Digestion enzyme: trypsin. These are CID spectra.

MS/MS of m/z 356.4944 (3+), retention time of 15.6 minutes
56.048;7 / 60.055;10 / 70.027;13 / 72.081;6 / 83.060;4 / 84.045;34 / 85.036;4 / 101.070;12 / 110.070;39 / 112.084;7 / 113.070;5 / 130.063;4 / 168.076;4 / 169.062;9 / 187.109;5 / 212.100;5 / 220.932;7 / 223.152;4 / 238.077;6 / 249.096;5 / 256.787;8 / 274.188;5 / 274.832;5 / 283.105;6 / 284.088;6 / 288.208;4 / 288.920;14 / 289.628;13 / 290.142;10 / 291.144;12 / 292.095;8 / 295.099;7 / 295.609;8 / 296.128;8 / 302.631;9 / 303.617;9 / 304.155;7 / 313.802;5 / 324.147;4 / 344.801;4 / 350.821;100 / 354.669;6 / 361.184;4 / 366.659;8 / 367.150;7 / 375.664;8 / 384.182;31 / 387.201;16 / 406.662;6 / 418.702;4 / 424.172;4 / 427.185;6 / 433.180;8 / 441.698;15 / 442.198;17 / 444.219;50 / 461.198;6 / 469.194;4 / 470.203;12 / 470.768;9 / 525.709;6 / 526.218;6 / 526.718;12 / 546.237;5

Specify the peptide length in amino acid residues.
9 residues in total.

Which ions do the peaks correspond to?
immonium Q-NH3: 84.045
a1: 101.070
immonium H: 110.070
b2-H2O: 168.076
b2-NH3: 169.062
b3-H2O: 283.105
b3-NH3: 284.088
y2: 290.142
y5^2+: 291.144
int WH: 324.147
prec-NH3^3+: 350.821
y6-NH3^2+: 375.664
y6^2+: 384.182
y3: 387.201
y7-NH3^2+: 433.180
y7^2+: 441.698
y7^2+ isotope: 442.198
y4: 444.219
y8-H2O^2+: 461.198
y8^2+: 470.203

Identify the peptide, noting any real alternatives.
QGDWHGPDR, 99%

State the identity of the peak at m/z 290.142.
The peak at m/z 290.142 is y2: the last 2 residues (DR), charge 1+.

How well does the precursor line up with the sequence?
Calculated m/z 356.4933 implies an error of +3.1 ppm.

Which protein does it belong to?
Uncharacterized protein (HFX_0661, I3R2C5), residues 33 to 41.